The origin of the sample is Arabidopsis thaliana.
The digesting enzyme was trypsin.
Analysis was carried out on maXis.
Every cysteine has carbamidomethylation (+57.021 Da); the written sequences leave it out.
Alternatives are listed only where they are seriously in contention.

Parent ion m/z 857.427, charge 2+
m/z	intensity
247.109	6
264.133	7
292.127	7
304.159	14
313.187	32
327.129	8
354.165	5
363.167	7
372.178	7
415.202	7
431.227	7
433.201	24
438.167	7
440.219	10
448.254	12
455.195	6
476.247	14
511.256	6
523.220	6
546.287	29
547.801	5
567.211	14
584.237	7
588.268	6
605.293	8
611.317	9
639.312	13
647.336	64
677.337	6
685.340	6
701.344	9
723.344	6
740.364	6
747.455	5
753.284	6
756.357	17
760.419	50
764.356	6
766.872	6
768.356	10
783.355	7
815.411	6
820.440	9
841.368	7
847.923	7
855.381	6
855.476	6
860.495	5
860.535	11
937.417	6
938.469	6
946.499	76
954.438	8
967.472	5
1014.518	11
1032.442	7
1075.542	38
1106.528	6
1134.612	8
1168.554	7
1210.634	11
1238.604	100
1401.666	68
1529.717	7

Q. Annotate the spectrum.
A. 304.159 y(2) +ER, 433.201 y(3) +E, 546.287 y(4) +L, 647.336 y(5) +T, 760.419 y(6) +L, 946.499 y(7) +W, 1075.542 y(8) +E, 1238.604 y(9) +Y, 1401.666 y(10) +Y, 1529.717 y(11) +Q, 313.187 b(3) +LAQ, 476.247 b(4) +Y, 639.312 b(5) +Y, 768.356 b(6) +E, 954.438 b(7) +W, 756.357 y(11)-H2O²⁺, 448.254 a(4), 611.317 a(5), 740.364 a(6), 264.133 internal-QY-CO, 292.127 internal-QY, 354.165 internal-LEE-H2O, 363.167 internal-AQY, 372.178 internal-LEE, 455.195 internal-QYY, 584.237 internal-QYYE

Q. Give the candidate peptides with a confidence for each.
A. LAQYYEWLTLEER - almost certain, 99%

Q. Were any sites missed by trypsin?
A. Count: 0.

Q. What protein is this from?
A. AP-4 complex subunit sigma (At2g19790, O82201), residues 17 to 29.

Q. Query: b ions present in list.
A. b3, b4, b5, b6 and b7.

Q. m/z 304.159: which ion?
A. m/z 304.159 is labelled y(2), which refers to the last 2 residues (ER), charge 1+.